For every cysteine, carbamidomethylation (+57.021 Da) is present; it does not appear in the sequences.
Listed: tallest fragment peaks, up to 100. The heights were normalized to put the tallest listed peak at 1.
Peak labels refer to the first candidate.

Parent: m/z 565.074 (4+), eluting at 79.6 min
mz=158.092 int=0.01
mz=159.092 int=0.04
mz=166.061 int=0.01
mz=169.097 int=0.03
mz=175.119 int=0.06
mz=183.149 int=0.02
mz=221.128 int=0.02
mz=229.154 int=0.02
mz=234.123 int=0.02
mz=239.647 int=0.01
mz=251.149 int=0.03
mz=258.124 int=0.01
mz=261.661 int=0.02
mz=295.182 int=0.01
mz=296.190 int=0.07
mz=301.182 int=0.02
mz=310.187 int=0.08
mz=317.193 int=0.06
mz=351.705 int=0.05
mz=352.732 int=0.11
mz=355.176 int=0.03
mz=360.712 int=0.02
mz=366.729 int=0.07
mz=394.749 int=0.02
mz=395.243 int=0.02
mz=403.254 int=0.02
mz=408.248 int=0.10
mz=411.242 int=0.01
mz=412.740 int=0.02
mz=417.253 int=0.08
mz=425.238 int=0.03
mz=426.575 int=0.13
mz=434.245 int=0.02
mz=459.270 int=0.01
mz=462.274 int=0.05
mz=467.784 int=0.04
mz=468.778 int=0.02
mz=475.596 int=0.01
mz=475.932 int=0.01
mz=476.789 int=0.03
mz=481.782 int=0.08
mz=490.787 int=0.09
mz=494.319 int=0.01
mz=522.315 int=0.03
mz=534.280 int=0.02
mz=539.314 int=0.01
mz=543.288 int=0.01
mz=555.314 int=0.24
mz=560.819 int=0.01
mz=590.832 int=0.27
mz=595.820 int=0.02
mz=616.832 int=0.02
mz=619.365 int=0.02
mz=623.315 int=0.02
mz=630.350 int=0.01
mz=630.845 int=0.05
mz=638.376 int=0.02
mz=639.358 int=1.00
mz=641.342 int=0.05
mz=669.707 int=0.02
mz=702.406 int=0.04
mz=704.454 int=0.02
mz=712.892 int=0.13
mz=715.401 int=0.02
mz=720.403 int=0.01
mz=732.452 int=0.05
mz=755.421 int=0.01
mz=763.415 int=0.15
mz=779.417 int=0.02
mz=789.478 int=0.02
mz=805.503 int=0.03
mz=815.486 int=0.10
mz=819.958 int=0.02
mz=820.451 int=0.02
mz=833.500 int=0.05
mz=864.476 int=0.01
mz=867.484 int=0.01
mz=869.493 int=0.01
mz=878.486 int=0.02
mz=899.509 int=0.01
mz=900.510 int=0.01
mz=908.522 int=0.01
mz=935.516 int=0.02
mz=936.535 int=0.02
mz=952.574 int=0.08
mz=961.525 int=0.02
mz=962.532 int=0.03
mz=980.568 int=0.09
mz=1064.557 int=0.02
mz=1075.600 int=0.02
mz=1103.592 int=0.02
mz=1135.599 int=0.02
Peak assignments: 175.119 = y1+ | 317.193 = y3+ | 543.288 = y5+ | 412.740 = y7++ | 462.274 = y8++ | 555.314 = y9++ | 590.832 = y10++ | 639.358 = y11++ | 426.575 = y11+++ | 712.892 = y12++ | 475.596 = y12+++ | 763.415 = y13++ | 819.958 = y14++ | 715.401 = y18+++ | 251.149 = b2+ | 522.315 = b4+ | 261.661 = b4++ | 619.365 = b5+ | 310.187 = b5++ | 732.452 = b6+ | 366.729 = b6++ | 833.500 = b7+ | 417.253 = b7++ | 980.568 = b8+ | 490.787 = b8++ | 539.314 = b9++ | 158.092 = y1-NH3+ | 623.315 = y6-NH3+ | 630.350 = y11-H2O++ | 630.845 = y11-NH3++ | 301.182 = b5-H2O++ | 815.486 = b7-H2O+ | 408.248 = b7-H2O++ | 481.782 = b8-H2O++ | 962.532 = b16-NH3++ | 494.319 = a4+ | 704.454 = a6+ | 805.503 = a7+ | 952.574 = a8+ | 560.819 = precursor-NH3++++ | 169.097 = int PA | 258.124 = int AW | 355.176 = int PAW | 638.376 = int PAWVR[Dimethyl] | 159.092 = immonium W | 475.932 = y12+++ 13C
Match: LHR[Dimethyl]SPLTFPAWVR[Dimethyl]PPEAAR
Conf.: 0.85
Modifications: dimethylation on R3 and dimethylation on R13
Molecular formula: C106H165N31O24
Calculated mass: 2256.2644 Da
Backbone bonds with an ion: 14 of 18
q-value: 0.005
Species: Homo sapiens
Measured neutral mass: 2256.267 Da
Stretches of unproven order: R3-S4, R13-P14, P15-E16

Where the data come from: The sample derives from Homo sapiens. Protease: trypsin. The method of fragmentation was HCD.